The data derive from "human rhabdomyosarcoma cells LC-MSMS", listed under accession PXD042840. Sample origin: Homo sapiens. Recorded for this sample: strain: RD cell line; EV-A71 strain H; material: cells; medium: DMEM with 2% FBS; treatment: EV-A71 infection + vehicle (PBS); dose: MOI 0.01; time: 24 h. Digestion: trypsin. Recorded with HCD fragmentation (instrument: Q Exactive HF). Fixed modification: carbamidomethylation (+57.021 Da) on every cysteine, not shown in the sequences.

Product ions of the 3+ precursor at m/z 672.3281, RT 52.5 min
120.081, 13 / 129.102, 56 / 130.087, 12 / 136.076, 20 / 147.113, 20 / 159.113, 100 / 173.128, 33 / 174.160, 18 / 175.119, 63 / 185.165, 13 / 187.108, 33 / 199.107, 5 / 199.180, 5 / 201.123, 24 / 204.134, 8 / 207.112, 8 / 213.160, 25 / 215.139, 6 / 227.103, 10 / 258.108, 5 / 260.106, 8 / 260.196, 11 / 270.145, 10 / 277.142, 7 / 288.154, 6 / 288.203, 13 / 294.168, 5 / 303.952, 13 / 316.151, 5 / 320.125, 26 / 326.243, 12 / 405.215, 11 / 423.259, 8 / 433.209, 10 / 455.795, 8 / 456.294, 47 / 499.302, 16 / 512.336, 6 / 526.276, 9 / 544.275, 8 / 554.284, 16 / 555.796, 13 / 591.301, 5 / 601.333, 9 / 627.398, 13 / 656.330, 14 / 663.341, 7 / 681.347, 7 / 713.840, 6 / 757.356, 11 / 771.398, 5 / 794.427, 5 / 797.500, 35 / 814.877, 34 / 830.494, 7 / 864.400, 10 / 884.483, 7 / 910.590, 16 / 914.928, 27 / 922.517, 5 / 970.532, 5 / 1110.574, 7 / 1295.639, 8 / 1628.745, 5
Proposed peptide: SVTVDSMDEEKIEEYLK (prob. 99%)
PTMs: none
Molecular formula: C86H139N19O34S
Monoisotopic mass: 2013.9453 Da
Error: +8.5 ppm
Explained intensity: 41%
Fragment assignments: 147.113 [y1]; 260.196 [y2]; 423.259 [y3]; 681.347 [y5]; 794.427 [y6]; 922.517 [y7]; 1295.639 [y10]; 713.840 [y11++]; 757.356 [y12++]; 1628.745 [y13]; 814.877 [y13++]; 864.400 [y14++]; 914.928 [y15++]; 187.108 [b2]; 288.154 [b3]; 129.102 [y1-H2O]; 130.087 [y1-NH3]; 663.341 [y5-H2O]; 270.145 [b3-H2O]; 159.113 [a2]; 316.151 [int TVD]; 136.076 [Imm-Y]